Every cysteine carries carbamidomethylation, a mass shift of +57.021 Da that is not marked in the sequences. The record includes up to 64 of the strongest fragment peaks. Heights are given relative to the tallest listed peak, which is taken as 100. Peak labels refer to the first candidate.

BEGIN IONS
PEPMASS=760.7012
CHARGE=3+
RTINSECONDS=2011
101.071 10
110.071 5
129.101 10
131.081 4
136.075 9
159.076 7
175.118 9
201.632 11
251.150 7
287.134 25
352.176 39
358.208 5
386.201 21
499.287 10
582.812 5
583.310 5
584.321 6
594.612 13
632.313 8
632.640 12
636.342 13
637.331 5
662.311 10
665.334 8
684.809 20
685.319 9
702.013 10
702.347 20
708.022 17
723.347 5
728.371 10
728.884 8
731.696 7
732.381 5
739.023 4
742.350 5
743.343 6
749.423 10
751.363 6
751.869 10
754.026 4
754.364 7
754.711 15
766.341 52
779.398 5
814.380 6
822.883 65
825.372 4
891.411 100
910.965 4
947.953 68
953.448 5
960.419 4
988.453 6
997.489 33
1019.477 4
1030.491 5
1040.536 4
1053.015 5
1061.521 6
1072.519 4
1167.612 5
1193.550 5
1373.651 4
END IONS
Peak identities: 101.071 is Q immonium | 110.071 is H immonium | 131.081 is a2+ | 136.075 is Y immonium | 159.076 is b2+ | 175.118 is y1+ | 201.632 is y3++ | 251.150 is int(LH) | 287.134 is b3+ | 352.176 is y6++ | 358.208 is a4+ | 386.201 is b4+ | 499.287 is b5+ | 636.342 is b6+ | 684.809 is y13++ | 723.347 is b14-NH3++ | 731.696 is y20+++ | 749.423 is b7+ | 766.341 is y14++ | 822.883 is y15++ | 891.411 is y16++ | 947.953 is y17++ | 997.489 is y18++ | 1061.521 is y19++
Best candidate: SAQVLHLYGATYSADGEDRAR
Certainty: very strong
PTMs: none
Elemental formula: C97H150N30O34
Theoretical neutral mass: 2279.0931 Da
Intensity explained: 65%
Backbone bonds with an ion: 11 of 20
Neutral mass: 2279.082 Da
Order not fixed by the main ion series: G9-D15, G16-D18, R19-A20

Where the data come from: The sample: run type: standard. The method of fragmentation was HCD. Origin: chemical peptide synthesis.